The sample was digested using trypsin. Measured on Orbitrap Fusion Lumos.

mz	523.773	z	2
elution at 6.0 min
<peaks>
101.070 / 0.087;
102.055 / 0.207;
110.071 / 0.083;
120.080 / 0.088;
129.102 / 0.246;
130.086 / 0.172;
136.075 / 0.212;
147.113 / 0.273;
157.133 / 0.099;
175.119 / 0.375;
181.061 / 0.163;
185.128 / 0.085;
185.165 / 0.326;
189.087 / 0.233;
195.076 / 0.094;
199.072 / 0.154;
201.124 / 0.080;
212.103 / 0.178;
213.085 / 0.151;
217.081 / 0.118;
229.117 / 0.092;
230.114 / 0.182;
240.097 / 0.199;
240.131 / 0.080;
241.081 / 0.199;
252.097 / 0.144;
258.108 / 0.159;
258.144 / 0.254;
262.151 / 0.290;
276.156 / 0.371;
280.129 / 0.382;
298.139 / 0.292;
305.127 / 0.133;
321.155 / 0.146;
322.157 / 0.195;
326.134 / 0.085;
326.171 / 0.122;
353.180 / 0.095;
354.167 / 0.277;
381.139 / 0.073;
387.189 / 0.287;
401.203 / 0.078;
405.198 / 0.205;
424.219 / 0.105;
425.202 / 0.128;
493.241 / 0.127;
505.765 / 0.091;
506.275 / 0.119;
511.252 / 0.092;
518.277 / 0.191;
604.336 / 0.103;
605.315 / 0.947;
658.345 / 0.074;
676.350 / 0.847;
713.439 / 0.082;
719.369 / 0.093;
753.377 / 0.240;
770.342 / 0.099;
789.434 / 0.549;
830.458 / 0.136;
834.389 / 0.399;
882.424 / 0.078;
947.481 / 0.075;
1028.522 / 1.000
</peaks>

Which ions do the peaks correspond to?
y1 at 147.113; y2 at 276.156; y3 at 405.198; y4 at 518.277; y5 at 605.315; y6 at 676.350; y7 at 789.434; b2 at 258.108; y1-H2O at 129.102; y1-NH3 at 130.086; y2-H2O at 258.144; y3-H2O at 387.189; y6-H2O at 658.345; b2-H2O at 240.097; b2-NH3 at 241.081; b3-H2O at 353.180; b3-NH3 at 354.167; b4-H2O at 424.219; b4-NH3 at 425.202; b5-H2O at 511.252; b7-H2O at 753.377; b8-H2O at 882.424; a1 at 101.070; a2 at 230.114; int LA-CO at 157.133; int LA at 185.128; int SI at 201.124; int ELAS at 401.203; Imm-E at 102.055

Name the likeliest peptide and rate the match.
- QELASIEEK | very strong, 99%

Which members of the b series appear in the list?
b2.

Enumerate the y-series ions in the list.
y1, y2, y3, y4, y5, y6 and y7.